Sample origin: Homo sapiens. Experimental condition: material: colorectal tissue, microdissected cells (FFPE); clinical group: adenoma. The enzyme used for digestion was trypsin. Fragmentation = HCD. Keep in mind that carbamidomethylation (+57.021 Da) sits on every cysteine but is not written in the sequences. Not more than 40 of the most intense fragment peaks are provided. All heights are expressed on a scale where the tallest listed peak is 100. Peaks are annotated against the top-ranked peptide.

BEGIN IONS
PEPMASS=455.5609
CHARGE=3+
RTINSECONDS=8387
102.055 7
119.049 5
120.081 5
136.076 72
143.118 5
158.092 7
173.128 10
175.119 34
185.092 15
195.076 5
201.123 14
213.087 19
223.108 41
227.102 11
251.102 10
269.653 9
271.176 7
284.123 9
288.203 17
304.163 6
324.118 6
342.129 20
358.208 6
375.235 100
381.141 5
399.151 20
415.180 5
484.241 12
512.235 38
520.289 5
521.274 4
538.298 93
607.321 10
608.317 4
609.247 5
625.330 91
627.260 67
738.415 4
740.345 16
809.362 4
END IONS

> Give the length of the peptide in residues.
Residues: 12.

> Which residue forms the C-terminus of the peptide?
Arginine, written R.

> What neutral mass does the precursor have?
1363.661 Da. Working: subtract the proton mass 1.00728 from the m/z, then multiply by 3.

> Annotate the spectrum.
175.119 is y1 +R | 288.203 is y2 +L | 375.235 is y3 +S | 538.298 is y4 +Y | 269.653 is y4^2 | 625.330 is y5 +S | 738.415 is y6 +I | 213.087 is b2 +DP | 342.129 is b3 +E | 399.151 is b4 +G | 512.235 is b5 +L | 627.260 is b6 +D | 740.345 is b7 +I | 158.092 is y1-NH3 | 271.176 is y2-NH3 | 358.208 is y3-NH3 | 520.289 is y4-H2O | 521.274 is y4-NH3 | 607.321 is y5-H2O | 304.163 is y5-H2O^2 | 195.076 is b2-H2O | 324.118 is b3-H2O | 381.141 is b4-H2O | 609.247 is b6-H2O | 809.362 is b8-H2O | 185.092 is a2 | 484.241 is a5 | 173.128 is internal IS-CO | 201.123 is internal IS | 223.108 is internal SY-CO | 227.102 is internal PE | 251.102 is internal SY | 284.123 is internal PEG | 415.180 is internal EGLD | 102.055 is imm(E) | 136.076 is imm(Y)

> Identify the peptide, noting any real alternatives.
DPEGLDISYSLR
Confidence: very strong

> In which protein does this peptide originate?
Cadherin-17 (CDH17, Q12864), residues 592 to 603.

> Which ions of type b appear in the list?
b2, b3, b4, b5, b6 and b7.

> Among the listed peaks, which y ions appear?
y1, y2, y3, y4, y5 and y6.